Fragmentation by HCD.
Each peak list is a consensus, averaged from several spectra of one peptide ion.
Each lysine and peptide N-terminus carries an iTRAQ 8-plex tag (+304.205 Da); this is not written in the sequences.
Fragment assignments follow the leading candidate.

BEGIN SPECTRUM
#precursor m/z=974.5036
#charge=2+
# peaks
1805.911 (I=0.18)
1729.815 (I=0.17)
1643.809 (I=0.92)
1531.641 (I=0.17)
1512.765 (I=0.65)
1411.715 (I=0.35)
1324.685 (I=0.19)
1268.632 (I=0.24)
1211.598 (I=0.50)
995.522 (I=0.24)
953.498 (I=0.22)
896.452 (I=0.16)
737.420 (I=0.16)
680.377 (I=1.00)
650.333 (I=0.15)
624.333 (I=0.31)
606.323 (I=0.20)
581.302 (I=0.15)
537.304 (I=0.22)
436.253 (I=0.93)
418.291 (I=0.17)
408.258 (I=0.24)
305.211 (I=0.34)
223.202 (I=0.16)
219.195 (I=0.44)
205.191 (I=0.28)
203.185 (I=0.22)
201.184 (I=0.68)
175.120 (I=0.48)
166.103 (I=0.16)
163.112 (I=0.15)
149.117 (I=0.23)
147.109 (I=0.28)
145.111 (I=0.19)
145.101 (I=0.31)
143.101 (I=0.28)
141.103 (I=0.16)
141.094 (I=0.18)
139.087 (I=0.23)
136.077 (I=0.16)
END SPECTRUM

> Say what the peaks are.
{"imm Y": 136.077, "y1": 175.120, "tag ion": 305.211, "a1": 408.258, "b1": 436.253, "b2": 537.304, "y5": 581.302, "b3-H2O": 606.323, "b3": 624.333, "y6": 680.377, "b4": 737.420, "y8": 896.452, "b6": 953.498, "y9": 995.522, "y11": 1211.598, "b9": 1268.632, "y12": 1324.685, "y13": 1411.715, "y14": 1512.765}

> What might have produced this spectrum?
MTSISEVTDVYGVSR
Conf.: 0.99

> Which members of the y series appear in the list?
y1, y5, y6, y8, y9, y11, y12, y13 and y14.

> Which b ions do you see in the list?
b1, b2, b3, b4, b6 and b9.